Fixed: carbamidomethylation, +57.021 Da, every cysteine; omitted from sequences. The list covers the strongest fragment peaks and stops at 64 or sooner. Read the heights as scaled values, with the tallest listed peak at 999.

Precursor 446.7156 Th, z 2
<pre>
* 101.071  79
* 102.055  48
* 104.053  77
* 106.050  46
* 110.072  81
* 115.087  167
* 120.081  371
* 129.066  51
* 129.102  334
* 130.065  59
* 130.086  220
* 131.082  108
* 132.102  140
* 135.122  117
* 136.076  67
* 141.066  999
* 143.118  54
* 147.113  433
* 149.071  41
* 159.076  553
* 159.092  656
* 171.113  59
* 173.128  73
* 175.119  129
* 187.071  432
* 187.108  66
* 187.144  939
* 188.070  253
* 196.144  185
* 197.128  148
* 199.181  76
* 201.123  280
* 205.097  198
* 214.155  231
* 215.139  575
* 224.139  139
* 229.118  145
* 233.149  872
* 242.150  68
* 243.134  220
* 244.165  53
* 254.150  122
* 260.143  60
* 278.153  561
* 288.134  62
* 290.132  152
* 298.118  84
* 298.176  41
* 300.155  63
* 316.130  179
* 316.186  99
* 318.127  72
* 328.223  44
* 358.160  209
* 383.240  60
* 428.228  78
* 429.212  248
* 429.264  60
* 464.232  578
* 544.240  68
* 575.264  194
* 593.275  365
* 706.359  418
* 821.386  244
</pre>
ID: ADLEWMK
Estimated probability: 99%
Other contenders: none
Formula: C40H61N9O12S | Monoisotopic mass: 891.4160 Da | Precursor mass error: +0.7 ppm | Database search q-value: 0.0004 | Protein's organism: Mus musculus | Neutral mass: 891.417 Da | Order taken from the database: none
Fragment ions: [(147.113, "y1"), (278.153, "y2"), (464.232, "y3"), (593.275, "y4"), (706.359, "y5"), (821.386, "y6"), (187.071, "b2"), (300.155, "b3"), (129.102, "y1-18"), (130.086, "y1-17"), (260.143, "y2-18"), (575.264, "y4-18"), (288.134, "y4-18^2+"), (159.076, "a2"), (358.160, "internal DLE"), (429.212, "internal LEW"), (544.240, "internal DLEW"), (102.055, "imm E"), (104.053, "imm M"), (159.092, "imm W")]

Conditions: The sample was sourced from Mus musculus. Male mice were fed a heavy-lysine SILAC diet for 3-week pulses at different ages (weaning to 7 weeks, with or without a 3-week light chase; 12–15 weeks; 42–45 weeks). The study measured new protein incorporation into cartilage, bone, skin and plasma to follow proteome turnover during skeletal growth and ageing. Proteins were digested with trypsin. These are HCD spectra.